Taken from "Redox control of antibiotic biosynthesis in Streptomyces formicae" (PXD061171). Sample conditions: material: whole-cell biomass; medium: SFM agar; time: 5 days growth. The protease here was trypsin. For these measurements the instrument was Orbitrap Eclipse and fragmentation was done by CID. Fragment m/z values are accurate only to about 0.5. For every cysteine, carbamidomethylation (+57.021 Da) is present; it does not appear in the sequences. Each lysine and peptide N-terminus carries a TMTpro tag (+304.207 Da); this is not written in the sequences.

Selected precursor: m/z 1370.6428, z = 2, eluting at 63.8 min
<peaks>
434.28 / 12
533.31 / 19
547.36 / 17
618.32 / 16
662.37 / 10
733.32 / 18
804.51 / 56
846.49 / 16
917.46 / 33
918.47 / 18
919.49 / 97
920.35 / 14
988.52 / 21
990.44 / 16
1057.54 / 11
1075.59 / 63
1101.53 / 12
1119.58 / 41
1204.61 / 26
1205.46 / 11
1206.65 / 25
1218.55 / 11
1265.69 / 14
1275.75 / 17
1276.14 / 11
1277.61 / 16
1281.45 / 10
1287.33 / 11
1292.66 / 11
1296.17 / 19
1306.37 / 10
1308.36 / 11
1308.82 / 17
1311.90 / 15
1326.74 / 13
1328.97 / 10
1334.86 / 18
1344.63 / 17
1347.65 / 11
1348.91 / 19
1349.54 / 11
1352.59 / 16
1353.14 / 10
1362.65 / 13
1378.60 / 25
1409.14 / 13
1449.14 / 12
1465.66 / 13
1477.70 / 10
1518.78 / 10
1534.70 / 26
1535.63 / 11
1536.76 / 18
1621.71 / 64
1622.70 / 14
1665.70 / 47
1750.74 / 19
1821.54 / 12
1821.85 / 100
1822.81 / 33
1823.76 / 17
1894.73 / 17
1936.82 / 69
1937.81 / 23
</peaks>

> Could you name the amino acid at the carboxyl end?
R (arginine).

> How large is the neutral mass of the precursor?
Subtract 1.00728 from the m/z and multiply the result by 2: 2739.271 Da.

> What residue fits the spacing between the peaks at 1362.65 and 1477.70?
They sit 115.05 apart, and that matches aspartate (D) (residue mass 115.03).

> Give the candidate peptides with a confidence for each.
ELAADDAESGDSAESAALAESAAER 0.99

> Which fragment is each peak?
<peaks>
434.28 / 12 b1
533.31 / 19 y5
547.36 / 17 b2
618.32 / 16 b3
662.37 / 10 y6
733.32 / 18 y7
804.51 / 56 b5
846.49 / 16 y8
917.46 / 33 y9
918.47 / 18 y9+i
919.49 / 97 b6
920.35 / 14 b6+i
988.52 / 21 y10
990.44 / 16 b7
1057.54 / 11 y11-H2O
1075.59 / 63 y11
1101.53 / 12 b8-H2O
1119.58 / 41 b8
1204.61 / 26 y12
1205.46 / 11 y12+i
1206.65 / 25 b9
1218.55 / 11 ?
1265.69 / 14 ?
1275.75 / 17 y13
1276.14 / 11 ?
1277.61 / 16 ?
1281.45 / 10 ?
1287.33 / 11 ?
1292.66 / 11 ?
1296.17 / 19 ?
1306.37 / 10 ?
1308.36 / 11 ?
1308.82 / 17 ?
1311.90 / 15 ?
1326.74 / 13 ?
1328.97 / 10 ?
1334.86 / 18 ?
1344.63 / 17 y14-H2O
1347.65 / 11 ?
1348.91 / 19 ?
1349.54 / 11 ?
1352.59 / 16 ?
1353.14 / 10 ?
1362.65 / 13 y14
1378.60 / 25 b11
1409.14 / 13 ?
1449.14 / 12 ?
1465.66 / 13 b12
1477.70 / 10 y15
1518.78 / 10 b13-H2O
1534.70 / 26 y16
1535.63 / 11 y16+i
1536.76 / 18 b13
1621.71 / 64 y17
1622.70 / 14 y17+i
1665.70 / 47 b14
1750.74 / 19 y18
1821.54 / 12 ?
1821.85 / 100 y19
1822.81 / 33 y19+i
1823.76 / 17 ?
1894.73 / 17 b17
1936.82 / 69 y20
1937.81 / 23 y20+i
</peaks>

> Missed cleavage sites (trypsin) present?
None were missed.

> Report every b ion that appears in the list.
b1, b2, b3, b5, b6, b7, b8, b9, b11, b12, b13, b14 and b17.